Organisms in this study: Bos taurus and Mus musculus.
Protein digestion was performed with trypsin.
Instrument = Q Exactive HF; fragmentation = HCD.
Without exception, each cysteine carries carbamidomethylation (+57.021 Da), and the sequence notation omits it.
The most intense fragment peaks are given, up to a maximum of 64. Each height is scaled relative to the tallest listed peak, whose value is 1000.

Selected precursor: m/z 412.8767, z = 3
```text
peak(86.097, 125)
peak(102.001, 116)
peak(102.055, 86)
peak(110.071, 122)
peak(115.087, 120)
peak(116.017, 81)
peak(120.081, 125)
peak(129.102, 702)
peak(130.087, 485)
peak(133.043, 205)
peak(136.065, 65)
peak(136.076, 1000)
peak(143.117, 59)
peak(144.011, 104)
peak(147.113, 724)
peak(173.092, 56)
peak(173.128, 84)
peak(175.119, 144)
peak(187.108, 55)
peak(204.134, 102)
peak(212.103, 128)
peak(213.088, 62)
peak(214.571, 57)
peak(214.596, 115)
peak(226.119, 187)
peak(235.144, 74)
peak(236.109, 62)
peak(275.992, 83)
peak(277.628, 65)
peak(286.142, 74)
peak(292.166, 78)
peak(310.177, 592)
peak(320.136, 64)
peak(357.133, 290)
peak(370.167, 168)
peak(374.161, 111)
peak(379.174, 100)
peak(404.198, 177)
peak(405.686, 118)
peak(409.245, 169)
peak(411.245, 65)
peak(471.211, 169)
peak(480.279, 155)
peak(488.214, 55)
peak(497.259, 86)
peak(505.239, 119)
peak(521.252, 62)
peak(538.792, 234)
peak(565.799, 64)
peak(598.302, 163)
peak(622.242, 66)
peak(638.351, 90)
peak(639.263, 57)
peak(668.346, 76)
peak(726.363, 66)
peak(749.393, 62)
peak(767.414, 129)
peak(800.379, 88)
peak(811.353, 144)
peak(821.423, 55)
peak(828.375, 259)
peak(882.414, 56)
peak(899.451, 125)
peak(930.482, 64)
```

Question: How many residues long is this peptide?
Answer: It has 11 residues.

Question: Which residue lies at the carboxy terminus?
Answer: Residue: lysine (K).

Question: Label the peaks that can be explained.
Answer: y1-H2O+ 129.102, y1-NH3+ 130.087, a1+ 133.043, immonium Y 136.076, y1+ 147.113, int TA 173.092, int PQ 226.119, b4++ 236.109, y2-H2O+ 292.166, y2+ 310.177, b6-NH3++ 320.136, b3-NH3+ 357.133, b7-H2O++ 370.167, b3+ 374.161, b7++ 379.174, b8-H2O++ 405.686, y3+ 409.245, b4+ 471.211, y4+ 480.279, y10++ 538.792, y6+ 638.351, b6-NH3+ 639.263, y7-NH3+ 749.393, a8+ 800.379, b8-NH3+ 811.353, b8+ 828.375

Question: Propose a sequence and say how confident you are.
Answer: CGRPQGTAVYK
Confidence: very strong, 99%

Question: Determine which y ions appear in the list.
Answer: y1, y2, y3, y4, y6 and y10.

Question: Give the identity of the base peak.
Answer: m/z 136.076 is assigned as immonium Y, that is, the immonium ion of tyrosine.

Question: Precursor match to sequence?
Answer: m/z (calc) = 412.8766; error = +0.1 ppm.

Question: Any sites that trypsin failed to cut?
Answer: Missed sites: 0.